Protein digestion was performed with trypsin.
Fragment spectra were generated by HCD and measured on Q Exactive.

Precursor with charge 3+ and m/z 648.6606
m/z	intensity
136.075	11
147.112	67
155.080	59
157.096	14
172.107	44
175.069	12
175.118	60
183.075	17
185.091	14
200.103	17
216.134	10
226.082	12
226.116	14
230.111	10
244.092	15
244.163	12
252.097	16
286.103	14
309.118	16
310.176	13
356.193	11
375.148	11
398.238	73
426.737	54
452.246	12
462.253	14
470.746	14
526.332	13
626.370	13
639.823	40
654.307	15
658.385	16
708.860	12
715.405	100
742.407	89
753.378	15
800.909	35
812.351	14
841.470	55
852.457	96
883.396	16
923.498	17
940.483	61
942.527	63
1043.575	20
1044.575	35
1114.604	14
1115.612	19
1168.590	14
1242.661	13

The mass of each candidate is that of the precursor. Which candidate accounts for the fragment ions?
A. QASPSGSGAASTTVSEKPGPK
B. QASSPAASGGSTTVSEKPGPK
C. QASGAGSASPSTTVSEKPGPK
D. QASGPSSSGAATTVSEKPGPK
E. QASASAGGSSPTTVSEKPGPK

(D)
b and y ions matched: 10 for A, 9 for B, 10 for C, 13 for D and 9 for E.

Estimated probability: 0.99
Ion assignments: y1 = 147.112; int(GP) = 155.080; int(PS-28) = 157.096; a2 = 172.107; int(SS) = 175.069; b2-17 = 183.075; int(PS) = 185.091; b2 = 200.103; y2 = 244.163; y4 = 398.238; y5 = 526.332; y15^2 = 708.860; y7 = 742.407; y17^2 = 800.909; b10-18 = 812.351; y8 = 841.470; b11-18 = 883.396; y9 = 942.527; y10 = 1043.575; y11 = 1114.604; y11+i = 1115.612; y13 = 1242.661